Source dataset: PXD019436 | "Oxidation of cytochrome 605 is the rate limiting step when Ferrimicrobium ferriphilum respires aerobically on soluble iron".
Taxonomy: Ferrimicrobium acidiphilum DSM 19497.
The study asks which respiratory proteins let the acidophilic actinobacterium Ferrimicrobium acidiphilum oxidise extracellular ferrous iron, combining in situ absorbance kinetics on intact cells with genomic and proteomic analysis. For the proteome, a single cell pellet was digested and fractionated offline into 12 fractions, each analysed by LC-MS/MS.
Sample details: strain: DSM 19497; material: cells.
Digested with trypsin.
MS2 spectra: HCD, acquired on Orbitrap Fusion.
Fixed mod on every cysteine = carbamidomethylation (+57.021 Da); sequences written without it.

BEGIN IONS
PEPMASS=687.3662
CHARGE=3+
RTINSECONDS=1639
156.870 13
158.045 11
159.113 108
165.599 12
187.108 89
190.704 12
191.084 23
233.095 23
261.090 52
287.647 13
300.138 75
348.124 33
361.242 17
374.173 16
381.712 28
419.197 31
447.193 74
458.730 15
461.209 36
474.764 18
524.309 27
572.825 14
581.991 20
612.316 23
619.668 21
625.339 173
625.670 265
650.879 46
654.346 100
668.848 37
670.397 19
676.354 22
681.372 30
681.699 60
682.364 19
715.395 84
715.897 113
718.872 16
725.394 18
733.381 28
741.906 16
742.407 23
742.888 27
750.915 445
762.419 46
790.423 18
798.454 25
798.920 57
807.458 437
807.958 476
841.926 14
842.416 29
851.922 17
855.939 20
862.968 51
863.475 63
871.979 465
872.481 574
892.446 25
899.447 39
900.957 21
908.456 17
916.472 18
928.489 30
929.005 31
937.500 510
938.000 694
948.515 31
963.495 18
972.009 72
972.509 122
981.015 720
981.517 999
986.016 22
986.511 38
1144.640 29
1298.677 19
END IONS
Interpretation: VSMEIAERPVSVHTYTIK (99%)
PTMs: none
Molecular formula: C91H150N24O28S
Explained intensity: 92%
Bond coverage: 13 of 17
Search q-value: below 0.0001
Peak assignments:
981.517,y17^2+i
981.015,y17^2
938.000,y16^2+i
872.481,y15^2+i
937.500,y16^2
807.958,y14^2+i
871.979,y15^2
750.915,y13^2
807.458,y14^2
625.670,y16^3+i
625.339,y16^3
972.509,y17-NH3^2
715.897,y12^2+i
159.113,a2
654.346,y17^3
187.108,b2
715.395,y12^2
300.138,b3-H2O
447.193,b4
972.009,y17-H2O^2
863.475,y15-H2O^2+i
681.699,parent-NH3^3
261.090,ME internal
862.968,y15-H2O^2
762.419,y6
650.879,y11^2
461.209,SMEI internal
348.124,SME internal
948.515,y8
419.197,a4
681.372,parent-H2O^3
928.489,y16-H2O^2
1144.640,y10
381.712,y6^2
524.309,y4
798.454,y14-H2O^2
892.446,b16-NH3^2
742.407,y13-NH3^2
233.095,ME-CO internal
900.957,b16^2
1298.677,b12
474.764,y8^2
361.242,y3
741.906,y13-H2O^2
374.173,MEI internal
458.730,b8^2
572.825,y10^2